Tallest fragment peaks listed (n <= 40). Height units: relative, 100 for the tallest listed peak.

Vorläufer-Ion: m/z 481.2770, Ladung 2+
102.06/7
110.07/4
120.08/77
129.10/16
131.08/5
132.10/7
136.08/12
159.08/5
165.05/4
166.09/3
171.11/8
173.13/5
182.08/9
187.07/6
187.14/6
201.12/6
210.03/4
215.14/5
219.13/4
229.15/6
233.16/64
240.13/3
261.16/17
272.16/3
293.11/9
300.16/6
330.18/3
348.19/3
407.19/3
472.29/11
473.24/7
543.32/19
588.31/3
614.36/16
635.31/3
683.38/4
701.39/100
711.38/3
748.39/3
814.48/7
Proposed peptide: FLSAASRPL
Chance of being right: 99%
Alternatives: none in contention
Theoretical neutral mass: 960.5393 Da
Intensity explained: 74%
Bond coverage: 7 of 8
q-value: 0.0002
From protein: Ryanodine receptor 2 (RYR2, Q92736)
Residues: 2982-2990
What each peak is: y(7) at 701.39 | immonium F at 120.08 | a(2) at 233.16 | y(5) at 543.32 | b(2) at 261.16 | y(6) at 614.36 | y(4) at 472.29 | y(1) at 132.10 | y(8) at 814.48 | y(2) at 229.15 | LS internal at 201.12 | SA internal at 159.08 | LS-CO internal at 173.13 | SA-CO internal at 131.08 | y(7)-H2O at 683.38 | b(3)-H2O at 330.18 | b(3) at 348.19 | LSA internal at 272.16

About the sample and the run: The biological material was derived from Homo sapiens. Recorded for this sample: material: prefrontal cortex, sarkosyl-insoluble filament extract; clinical group: FTLD-TDP type C; extract: sarkosyl-insoluble, chymotrypsin digest; fraction: 1. Protein cleavage by chymotrypsin. Instrument and fragmentation method: Q Exactive Plus, HCD.